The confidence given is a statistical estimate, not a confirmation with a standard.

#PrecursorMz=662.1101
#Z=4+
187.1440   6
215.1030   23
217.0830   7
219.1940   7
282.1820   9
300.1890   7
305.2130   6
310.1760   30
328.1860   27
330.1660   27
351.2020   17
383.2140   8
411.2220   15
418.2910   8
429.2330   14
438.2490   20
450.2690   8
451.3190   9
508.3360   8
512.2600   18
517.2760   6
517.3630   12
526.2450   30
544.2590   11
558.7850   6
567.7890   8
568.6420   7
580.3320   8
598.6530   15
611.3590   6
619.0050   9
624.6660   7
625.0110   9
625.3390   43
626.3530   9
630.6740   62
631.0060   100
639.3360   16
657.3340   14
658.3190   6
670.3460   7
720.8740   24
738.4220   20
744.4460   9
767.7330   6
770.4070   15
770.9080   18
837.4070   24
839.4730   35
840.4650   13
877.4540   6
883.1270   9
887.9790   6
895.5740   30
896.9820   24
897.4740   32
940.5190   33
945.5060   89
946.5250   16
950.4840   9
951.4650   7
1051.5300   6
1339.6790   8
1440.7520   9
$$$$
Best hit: [Acetyl]-ATITDLVPPGVVTGDNLTTLLEHAR, probability 99%
Monoisotopic mass: 2644.4072 Da | Precursor error: +1.5 ppm | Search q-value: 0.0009 | Protein match: Fructose-bisphosphate aldolase (PTTT1_LOCUS17934, A0A8J9S555) | Neutral mass: 2644.411 Da | Stretches of unproven order: A1-T2, L6-V7, P9-V11, G14-L17, H23-R25
Annotation:
  383.2140 y(3)+
  512.2600 y(4)+
  625.3390 y(5)+
  738.4220 y(6)+
  839.4730 y(7)+
  940.5190 y(8)+
  1339.6790 y(12)+
  670.3460 y(12)++
  1440.7520 y(13)+
  720.8740 y(13)++
  770.4070 y(14)++
  896.9820 y(17)++
  945.5060 y(18)++
  630.6740 y(18)+++
  215.1030 b(2)+
  328.1860 b(3)+
  429.2330 b(4)+
  544.2590 b(5)+
  887.9790 y(17)-H2O++
  310.1760 b(3)-H2O+
  411.2220 b(4)-H2O+
  526.2450 b(5)-H2O+
  639.3360 b(6)-H2O+
  300.1890 a(3)+
  217.0830 internal-TD
  330.1660 internal-ITD
  351.2020 internal-VPPG
  450.2690 internal-PPGVV
  631.0060 y(18)+++ isotope
  770.9080 y(14)++ isotope

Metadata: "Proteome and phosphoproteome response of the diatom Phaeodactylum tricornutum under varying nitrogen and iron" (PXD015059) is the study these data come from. Source organism: Phaeodactylum tricornutum. Conditions of this sample: material: cells. Digestion: trypsin. Instrument | LTQ Orbitrap Velos.